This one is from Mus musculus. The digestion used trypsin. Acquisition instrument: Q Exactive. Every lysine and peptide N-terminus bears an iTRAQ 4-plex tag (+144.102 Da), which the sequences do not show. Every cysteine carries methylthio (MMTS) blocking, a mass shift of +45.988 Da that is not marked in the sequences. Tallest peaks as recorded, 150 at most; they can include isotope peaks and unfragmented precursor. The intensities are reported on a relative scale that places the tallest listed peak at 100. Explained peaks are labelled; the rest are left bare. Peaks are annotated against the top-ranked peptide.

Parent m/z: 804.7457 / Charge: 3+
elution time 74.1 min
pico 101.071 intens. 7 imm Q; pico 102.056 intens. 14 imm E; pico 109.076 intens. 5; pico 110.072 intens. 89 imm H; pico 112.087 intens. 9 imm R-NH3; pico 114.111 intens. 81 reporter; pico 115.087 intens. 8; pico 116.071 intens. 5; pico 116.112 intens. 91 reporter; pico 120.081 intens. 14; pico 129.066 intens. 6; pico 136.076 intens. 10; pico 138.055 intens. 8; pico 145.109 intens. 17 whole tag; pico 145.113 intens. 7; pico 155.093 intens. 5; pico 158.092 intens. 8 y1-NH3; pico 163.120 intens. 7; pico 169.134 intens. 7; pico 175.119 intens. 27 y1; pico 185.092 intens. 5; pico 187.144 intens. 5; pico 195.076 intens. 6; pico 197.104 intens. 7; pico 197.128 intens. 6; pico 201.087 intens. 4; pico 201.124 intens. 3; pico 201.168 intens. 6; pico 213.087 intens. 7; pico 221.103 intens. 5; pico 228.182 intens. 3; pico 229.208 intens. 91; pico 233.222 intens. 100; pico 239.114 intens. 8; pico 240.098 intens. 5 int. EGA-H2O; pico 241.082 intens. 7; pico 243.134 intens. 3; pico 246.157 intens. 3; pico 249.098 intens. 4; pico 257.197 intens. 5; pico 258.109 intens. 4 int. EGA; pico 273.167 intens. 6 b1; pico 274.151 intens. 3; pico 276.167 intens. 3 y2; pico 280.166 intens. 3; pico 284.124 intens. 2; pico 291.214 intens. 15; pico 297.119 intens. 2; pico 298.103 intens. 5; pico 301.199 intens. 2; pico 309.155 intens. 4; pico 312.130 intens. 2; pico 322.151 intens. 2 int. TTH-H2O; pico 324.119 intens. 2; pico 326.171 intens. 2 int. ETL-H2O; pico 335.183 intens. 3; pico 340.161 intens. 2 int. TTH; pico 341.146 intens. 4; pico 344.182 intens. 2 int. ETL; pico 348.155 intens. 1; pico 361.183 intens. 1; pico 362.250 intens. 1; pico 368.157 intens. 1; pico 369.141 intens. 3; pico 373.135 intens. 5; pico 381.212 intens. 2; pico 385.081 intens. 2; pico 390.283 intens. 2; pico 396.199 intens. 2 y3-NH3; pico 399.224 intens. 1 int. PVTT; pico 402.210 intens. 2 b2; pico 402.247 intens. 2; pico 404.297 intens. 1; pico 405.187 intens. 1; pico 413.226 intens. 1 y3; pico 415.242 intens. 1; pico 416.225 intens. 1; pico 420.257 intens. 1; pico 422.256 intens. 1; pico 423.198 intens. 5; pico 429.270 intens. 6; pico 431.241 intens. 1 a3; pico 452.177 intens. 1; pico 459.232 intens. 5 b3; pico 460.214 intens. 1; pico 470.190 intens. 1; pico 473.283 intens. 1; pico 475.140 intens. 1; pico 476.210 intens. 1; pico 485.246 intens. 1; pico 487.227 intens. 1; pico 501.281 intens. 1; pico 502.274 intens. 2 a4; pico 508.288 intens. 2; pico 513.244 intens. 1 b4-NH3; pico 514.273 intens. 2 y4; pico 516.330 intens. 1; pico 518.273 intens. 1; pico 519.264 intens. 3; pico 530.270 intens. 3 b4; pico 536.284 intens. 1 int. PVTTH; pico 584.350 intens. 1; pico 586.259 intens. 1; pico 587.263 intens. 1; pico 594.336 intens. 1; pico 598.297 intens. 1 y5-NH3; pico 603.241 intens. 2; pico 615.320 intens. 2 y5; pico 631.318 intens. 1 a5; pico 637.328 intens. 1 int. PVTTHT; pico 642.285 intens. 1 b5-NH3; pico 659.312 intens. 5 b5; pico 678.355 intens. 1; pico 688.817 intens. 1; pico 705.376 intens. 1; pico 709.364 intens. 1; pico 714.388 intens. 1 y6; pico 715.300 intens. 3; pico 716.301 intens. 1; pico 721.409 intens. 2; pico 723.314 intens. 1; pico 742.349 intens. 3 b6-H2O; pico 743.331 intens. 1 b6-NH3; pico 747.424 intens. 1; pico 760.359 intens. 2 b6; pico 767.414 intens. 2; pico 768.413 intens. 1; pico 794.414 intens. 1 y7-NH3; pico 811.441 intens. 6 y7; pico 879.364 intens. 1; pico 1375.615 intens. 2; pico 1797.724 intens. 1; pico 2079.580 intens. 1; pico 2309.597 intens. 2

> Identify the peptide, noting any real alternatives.
QEGAETLELSADGRPVTTHTR
Match confidence: 99%

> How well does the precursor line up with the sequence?
Calculated m/z: 804.7460; error: -0.4 ppm.

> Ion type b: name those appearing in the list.
b1, b2, b3, b4, b5 and b6.

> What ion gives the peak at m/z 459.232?
The peak at m/z 459.232 is the ion b3, which here means the first 3 residues (QEG), charge 1+.